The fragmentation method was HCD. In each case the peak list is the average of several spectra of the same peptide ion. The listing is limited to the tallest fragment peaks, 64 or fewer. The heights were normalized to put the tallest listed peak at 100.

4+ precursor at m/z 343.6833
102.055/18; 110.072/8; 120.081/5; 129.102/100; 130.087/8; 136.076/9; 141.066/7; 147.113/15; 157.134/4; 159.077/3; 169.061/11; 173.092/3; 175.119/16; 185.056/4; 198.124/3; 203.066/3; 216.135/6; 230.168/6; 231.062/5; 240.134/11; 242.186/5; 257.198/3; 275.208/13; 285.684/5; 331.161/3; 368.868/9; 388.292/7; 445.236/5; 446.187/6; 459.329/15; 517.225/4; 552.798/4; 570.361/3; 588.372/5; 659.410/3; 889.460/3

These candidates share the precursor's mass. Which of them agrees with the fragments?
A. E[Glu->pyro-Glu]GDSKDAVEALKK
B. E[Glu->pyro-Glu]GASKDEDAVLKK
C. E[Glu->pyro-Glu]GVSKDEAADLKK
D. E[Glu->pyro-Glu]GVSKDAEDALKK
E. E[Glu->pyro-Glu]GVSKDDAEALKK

Best fit: E
Totals of matched b and y ions: 7 for A, 4 for B, 8 for C, 10 for D and 12 for E.

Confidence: very high
Peak identities: 129.102 y1-H2O | 102.055 imm E | 459.329 y4 | 147.113 y1 | 275.208 y2 | 169.061 b2 | 240.134 a3 | 368.868 y10+++ | 130.087 y1-NH3 | 141.066 a2 | 388.292 y3 | 230.168 y4++ | 446.187 internal SKDD | 445.236 y8++ | 588.372 y5 | 285.684 y5-H2O++ | 552.798 y10++ | 570.361 y5-H2O | 659.410 y6 | 889.460 y8 | 257.198 y2-H2O | 331.161 internal SKD